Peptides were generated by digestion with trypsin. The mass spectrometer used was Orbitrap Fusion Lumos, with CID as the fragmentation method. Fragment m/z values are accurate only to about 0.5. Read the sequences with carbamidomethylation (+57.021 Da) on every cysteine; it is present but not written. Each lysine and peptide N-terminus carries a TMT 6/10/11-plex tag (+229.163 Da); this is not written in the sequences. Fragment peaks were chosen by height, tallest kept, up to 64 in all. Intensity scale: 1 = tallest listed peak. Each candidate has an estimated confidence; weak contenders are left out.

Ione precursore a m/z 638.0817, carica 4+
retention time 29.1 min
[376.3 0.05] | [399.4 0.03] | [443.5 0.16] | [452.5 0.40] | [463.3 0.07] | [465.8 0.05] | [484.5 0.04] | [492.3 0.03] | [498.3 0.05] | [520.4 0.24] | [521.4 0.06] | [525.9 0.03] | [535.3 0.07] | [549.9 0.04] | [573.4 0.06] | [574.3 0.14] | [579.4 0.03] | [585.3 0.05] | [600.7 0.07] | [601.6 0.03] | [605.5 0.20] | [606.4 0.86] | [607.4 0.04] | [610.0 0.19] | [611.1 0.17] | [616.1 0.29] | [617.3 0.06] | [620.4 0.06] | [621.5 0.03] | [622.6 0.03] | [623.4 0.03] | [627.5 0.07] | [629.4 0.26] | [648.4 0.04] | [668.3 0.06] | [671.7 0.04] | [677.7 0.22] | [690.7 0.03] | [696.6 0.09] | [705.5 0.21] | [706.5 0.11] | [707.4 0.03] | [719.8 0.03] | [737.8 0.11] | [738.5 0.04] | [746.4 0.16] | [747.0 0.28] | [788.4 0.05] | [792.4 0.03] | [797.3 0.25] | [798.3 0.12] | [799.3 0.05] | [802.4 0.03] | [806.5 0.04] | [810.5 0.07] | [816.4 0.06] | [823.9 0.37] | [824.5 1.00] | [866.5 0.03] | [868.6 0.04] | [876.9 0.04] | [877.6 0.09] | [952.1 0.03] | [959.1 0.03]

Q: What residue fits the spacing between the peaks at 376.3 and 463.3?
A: The residue mass of serine (S) is 87.0, which matches the gap of 87.0.

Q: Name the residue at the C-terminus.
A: Lysine (K).

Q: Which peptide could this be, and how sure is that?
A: {"SMSVYCTPTRPHPTGQGSK": "99%"}

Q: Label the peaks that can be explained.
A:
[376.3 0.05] [y1] | [399.4 0.03] [?] | [443.5 0.16] [?] | [452.5 0.40] [y7++] | [463.3 0.07] [y2] | [465.8 0.05] [?] | [484.5 0.04] [?] | [492.3 0.03] [?] | [498.3 0.05] [?] | [520.4 0.24] [y3] | [521.4 0.06] [y3 M+1] | [525.9 0.03] [?] | [535.3 0.07] [b3] | [549.9 0.04] [?] | [573.4 0.06] [?] | [574.3 0.14] [?] | [579.4 0.03] [?] | [585.3 0.05] [?] | [600.7 0.07] [?] | [601.6 0.03] [?] | [605.5 0.20] [?] | [606.4 0.86] [a4] | [607.4 0.04] [?] | [610.0 0.19] [?] | [611.1 0.17] [?] | [616.1 0.29] [?] | [617.3 0.06] [?] | [620.4 0.06] [?] | [621.5 0.03] [?] | [622.6 0.03] [?] | [623.4 0.03] [?] | [627.5 0.07] [?] | [629.4 0.26] [?] | [648.4 0.04] [y4] | [668.3 0.06] [?] | [671.7 0.04] [?] | [677.7 0.22] [b16+++] | [690.7 0.03] [?] | [696.6 0.09] [b17+++] | [705.5 0.21] [y5] | [706.5 0.11] [y5 M+1] | [707.4 0.03] [?] | [719.8 0.03] [?] | [737.8 0.11] [?] | [738.5 0.04] [?] | [746.4 0.16] [y12++ or b11-H2O++] | [747.0 0.28] [?] | [788.4 0.05] [?] | [792.4 0.03] [?] | [797.3 0.25] [b5 or y13++] | [798.3 0.12] [?] | [799.3 0.05] [?] | [802.4 0.03] [?] | [806.5 0.04] [y6] | [810.5 0.07] [?] | [816.4 0.06] [?] | [823.9 0.37] [b12++] | [824.5 1.00] [?] | [866.5 0.03] [?] | [868.6 0.04] [?] | [876.9 0.04] [?] | [877.6 0.09] [?] | [952.1 0.03] [?] | [959.1 0.03] [?]